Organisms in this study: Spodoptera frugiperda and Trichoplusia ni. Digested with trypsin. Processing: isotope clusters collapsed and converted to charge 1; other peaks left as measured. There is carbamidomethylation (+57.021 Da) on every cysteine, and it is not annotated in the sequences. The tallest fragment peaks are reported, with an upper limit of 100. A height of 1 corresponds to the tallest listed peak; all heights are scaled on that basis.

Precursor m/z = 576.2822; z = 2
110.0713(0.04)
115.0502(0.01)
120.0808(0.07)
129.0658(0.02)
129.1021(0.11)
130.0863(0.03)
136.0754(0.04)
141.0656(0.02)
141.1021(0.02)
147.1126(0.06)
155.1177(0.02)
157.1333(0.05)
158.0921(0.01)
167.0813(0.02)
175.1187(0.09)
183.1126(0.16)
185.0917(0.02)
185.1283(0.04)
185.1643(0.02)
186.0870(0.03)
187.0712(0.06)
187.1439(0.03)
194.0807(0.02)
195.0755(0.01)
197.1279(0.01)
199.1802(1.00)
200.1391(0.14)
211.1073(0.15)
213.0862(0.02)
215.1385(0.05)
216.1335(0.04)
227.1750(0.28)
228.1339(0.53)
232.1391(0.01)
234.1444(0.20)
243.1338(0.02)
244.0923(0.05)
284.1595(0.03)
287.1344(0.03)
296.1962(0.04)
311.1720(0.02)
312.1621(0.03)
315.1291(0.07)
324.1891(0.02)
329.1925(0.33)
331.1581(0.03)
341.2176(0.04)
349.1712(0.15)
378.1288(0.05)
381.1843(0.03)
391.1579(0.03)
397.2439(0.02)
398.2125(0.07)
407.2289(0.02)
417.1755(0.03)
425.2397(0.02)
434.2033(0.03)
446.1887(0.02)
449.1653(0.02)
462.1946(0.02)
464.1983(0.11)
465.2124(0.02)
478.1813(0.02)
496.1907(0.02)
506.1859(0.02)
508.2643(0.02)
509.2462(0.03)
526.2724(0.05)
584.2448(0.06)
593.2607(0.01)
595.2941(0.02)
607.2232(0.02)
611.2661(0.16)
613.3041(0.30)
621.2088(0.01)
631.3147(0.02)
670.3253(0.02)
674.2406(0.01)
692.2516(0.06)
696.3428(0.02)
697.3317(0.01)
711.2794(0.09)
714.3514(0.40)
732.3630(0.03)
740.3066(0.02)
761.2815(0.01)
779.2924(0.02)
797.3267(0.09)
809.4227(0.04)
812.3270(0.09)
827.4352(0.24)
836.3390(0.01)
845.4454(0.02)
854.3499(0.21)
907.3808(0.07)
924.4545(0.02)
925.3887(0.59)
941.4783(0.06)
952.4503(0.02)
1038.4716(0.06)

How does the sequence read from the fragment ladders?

The 2+ precursor ion, m/z 576.2822, has neutral mass 1150.550 Da.

For the y series, read from the C-terminus and start from water plus a proton (19.018):
y1 147.1126: +128.0948 = K
y2 234.1444: +87.0318 = S
y3 349.1712: +115.0268 = D
y4 464.1983: +115.0271 = D
y5 611.2661: +147.0678 = F
y6 740.3066: +129.0405 = E
y7 797.3267: +57.0201 = G
y8 854.3499: +57.0232 = G
y9 925.3887: +71.0388 = A
y10 1038.4716: +113.0829 = L/I
Between the last y ion and the whole peptide (MH+): 113.09 = L/I

Matched to IIAGGEFDDSK, 1150.551 Da calc. The ladders do not distinguish L from I.

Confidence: 99%
Ions assigned:
| m/z | ion |
|---|---|
| 115.0502 | internal GG |
| 120.0808 | immonium F |
| 129.0658 | internal AG |
| 129.1021 | y1-H2O |
| 130.0863 | y1-NH3 |
| 147.1126 | y1 |
| 157.1333 | internal IA-CO |
| 185.1283 | internal IA |
| 186.0870 | internal AGG |
| 187.0712 | internal GE |
| 199.1802 | a2 |
| 216.1335 | y2-H2O |
| 227.1750 | b2 |
| 234.1444 | y2 |
| 244.0923 | internal GGE |
| 315.1291 | internal AGGE |
| 331.1581 | y3-H2O |
| 349.1712 | y3 |
| 378.1288 | internal FDD |
| 391.1579 | internal GGEF |
| 446.1887 | y4-H2O |
| 449.1653 | internal GEFD |
| 464.1983 | y4 |
| 593.2607 | y5-H2O |
| 611.2661 | y5 |
| 740.3066 | y6 |
| 797.3267 | y7 |
| 836.3390 | y8-H2O |
| 854.3499 | y8 |
| 907.3808 | y9-H2O |
| 925.3887 | y9 |
| 1038.4716 | y10 |